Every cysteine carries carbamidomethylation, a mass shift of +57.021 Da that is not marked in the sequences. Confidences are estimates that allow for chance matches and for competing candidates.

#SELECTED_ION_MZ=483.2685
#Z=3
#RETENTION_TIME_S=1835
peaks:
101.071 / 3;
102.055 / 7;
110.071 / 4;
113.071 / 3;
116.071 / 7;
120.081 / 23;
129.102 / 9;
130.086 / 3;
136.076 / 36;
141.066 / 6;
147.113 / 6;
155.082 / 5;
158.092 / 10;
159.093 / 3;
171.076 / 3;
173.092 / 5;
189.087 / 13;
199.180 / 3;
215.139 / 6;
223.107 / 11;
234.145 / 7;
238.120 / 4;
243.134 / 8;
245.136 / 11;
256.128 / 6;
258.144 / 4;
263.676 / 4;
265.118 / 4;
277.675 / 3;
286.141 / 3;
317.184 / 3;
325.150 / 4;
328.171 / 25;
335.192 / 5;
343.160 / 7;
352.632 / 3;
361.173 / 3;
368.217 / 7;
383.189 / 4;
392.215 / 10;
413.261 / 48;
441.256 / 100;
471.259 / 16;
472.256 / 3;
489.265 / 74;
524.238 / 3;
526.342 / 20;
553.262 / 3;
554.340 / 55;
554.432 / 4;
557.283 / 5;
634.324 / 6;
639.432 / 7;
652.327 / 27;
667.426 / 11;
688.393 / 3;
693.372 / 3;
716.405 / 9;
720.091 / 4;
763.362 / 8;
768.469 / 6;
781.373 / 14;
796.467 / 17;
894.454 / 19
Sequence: RGNIIIEYPGTSK
Probability: 0.99
Other candidates: nothing close
Formula: C64H106N18O20; Error: +0.4 ppm; Matched intensity: 80%; Organism: Dictyostelium discoideum; Neutral mass: 1446.784 Da; Residues the ladder does not order: R1-N3
Assignments: 102.06 [E immonium]; 129.10 [y1-H2O]; 130.09 [y1-NH3]; 136.08 [Y immonium]; 147.11 [y1]; 155.08 [int. PG]; 159.09 [y3-H2O++]; 171.08 [int. TS-H2O]; 189.09 [int. TS]; 215.14 [int. IE-CO]; 234.15 [y2]; 238.12 [int. PGT-H2O]; 243.13 [int. IE]; 245.14 [y5++]; 256.13 [int. PGT]; 277.68 [b5++]; 317.18 [y3-H2O]; 328.17 [b3]; 335.19 [y3]; 343.16 [int. PGTS]; 392.22 [y4]; 413.26 [a4]; 441.26 [b4]; 471.26 [y5-H2O]; 489.27 [y5]; 526.34 [a5]; 554.34 [b5]; 634.32 [y6-H2O]; 639.43 [a6]; 652.33 [y6]; 667.43 [b6]; 763.36 [y7-H2O]; 768.47 [a7]; 781.37 [y7]; 796.47 [b7]; 894.45 [y8]

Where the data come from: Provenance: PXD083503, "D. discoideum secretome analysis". Organism of origin: Dictyostelium discoideum. The sample: material: culture supernatant (secretome); treatment: starvation; time: 6 h; medium: phosphate buffer-sorbitol with 100 µM CaCl2. Proteolysis: trypsin. Mass spectrometer used: Q Exactive.